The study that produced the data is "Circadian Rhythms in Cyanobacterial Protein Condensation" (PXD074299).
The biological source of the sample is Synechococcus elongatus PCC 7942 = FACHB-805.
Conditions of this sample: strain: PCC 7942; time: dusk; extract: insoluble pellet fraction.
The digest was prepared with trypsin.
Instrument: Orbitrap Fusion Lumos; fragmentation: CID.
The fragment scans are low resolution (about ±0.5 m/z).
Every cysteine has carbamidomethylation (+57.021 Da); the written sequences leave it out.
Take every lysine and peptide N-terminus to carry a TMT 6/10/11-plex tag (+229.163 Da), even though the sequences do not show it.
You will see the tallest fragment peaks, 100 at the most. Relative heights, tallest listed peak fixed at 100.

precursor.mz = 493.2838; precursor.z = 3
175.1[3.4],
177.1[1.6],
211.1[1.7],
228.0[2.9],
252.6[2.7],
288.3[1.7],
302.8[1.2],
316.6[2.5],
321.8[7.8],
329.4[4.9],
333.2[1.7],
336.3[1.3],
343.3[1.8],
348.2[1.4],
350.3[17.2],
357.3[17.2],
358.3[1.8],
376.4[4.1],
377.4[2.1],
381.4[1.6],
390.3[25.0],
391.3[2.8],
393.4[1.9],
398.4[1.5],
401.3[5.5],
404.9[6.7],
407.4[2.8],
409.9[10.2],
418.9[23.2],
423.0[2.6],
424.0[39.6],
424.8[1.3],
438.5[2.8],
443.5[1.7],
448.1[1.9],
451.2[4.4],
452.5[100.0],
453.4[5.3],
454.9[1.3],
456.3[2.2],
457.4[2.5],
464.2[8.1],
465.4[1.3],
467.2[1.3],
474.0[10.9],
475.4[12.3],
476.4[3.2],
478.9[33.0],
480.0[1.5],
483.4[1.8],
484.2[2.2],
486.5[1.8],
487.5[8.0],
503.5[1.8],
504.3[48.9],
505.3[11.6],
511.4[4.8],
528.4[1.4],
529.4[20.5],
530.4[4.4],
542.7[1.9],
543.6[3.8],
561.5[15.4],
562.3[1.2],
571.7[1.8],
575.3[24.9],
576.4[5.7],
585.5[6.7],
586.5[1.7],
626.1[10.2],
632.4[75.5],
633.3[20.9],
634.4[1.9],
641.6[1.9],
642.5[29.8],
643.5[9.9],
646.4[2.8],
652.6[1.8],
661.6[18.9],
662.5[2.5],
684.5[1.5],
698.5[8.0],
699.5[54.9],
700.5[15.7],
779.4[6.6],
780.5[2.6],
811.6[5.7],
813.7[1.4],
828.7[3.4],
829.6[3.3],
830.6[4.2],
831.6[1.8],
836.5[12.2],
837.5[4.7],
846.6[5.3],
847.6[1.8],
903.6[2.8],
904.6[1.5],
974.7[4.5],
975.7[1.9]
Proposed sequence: VSILGFGAFE[-18.0106]AR, 50%; something else, 50%
Fragment ions: 452.5 b7 2+ | 632.4 y6 | 699.5 b5 | 504.3 y4 | 424.0 b6 2+ | 478.9 b8-H2O 2+ | 642.5 b4 | 390.3 y7 2+ | 575.3 y5 | 418.9 y8 2+ | 633.3 y6 iso1 | 529.4 b3 | 357.3 y3 | 350.3 b5 2+ | 700.5 b5 iso1 | 561.5 b9 2+ | 475.4 y9 2+ | 836.5 y8 | 505.3 y4 iso1 | 409.9 y8-H2O 2+ | 643.5 b4 iso1 | 487.5 parent-H2O 3+ | 779.4 y7 | 576.4 y5 iso1 | 846.6 b6 | 329.4 b1 | 511.4 b3-H2O | 837.5 y8 iso1 | 974.7 b8 | 530.4 b3 iso1 | 175.1 y1 | 903.6 b7 | 780.5 y7 iso1 | 316.6 y6 2+ | 975.7 b8 iso1 | 847.6 b6 iso1 | 358.3 y3 iso1 | 904.6 b7 iso1